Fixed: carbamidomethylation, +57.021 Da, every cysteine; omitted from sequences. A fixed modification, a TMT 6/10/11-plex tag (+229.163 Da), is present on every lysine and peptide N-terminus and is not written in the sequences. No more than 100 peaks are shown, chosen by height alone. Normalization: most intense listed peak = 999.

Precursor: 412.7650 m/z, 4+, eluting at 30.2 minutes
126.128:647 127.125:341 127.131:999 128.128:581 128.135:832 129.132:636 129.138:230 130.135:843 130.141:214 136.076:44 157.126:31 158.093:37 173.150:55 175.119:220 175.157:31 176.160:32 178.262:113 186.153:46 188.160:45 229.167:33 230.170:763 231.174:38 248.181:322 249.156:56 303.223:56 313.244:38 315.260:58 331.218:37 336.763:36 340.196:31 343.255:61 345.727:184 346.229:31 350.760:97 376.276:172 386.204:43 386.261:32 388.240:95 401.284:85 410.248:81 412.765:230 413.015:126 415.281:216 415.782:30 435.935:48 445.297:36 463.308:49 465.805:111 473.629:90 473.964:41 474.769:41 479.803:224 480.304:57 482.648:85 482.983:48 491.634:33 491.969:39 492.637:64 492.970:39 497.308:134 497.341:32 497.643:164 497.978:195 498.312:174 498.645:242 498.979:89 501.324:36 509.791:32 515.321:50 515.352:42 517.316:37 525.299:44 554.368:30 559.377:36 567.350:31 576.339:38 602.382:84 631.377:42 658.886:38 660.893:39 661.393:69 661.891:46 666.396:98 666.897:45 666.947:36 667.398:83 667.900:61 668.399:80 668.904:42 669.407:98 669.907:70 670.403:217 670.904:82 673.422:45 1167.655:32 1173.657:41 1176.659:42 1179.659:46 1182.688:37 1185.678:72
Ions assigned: 127.131 reporter ion, 130.135 reporter ion, 128.135 reporter ion, 230.170 whole tag, 126.128 reporter ion, 129.132 reporter ion, 128.128 reporter ion, 127.125 reporter ion, 412.765 parent++++, 129.138 reporter ion, 479.803 b4++, 175.119 y1+, 415.281 b3++, 130.141 reporter ion, 345.727 y4++, 413.015 parent++++ isotope, 350.760 b2++, 602.382 y3-NH3+, 410.248 y5++, 343.255 b1+, 315.260 a1+, 480.304 b4++ isotope, 515.321 b5++, 435.935 y7+++, 673.422 y4-NH3+, 515.352 y2-NH3+, 474.769 y6++, 231.174 whole tag isotope, 158.093 y1-NH3+, 346.229 y4++ isotope, 415.782 b3++ isotope
Suggested sequence: LKEEASKR (0.99)
Monoisotopic mass: 1647.0288 Da | Explained intensity: 63% | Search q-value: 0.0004 | Residues the ladder does not order: S6-K7

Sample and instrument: Source organism: Cricetulus griseus. Conditions of this sample: tmt channels: CHO-K1-IgG cells, CHL-YN-IgG cells, lung tissue (triplicates); fraction: 24. The protease used was trypsin. The mass spectrometer used was Orbitrap Fusion Lumos, with HCD as the fragmentation method.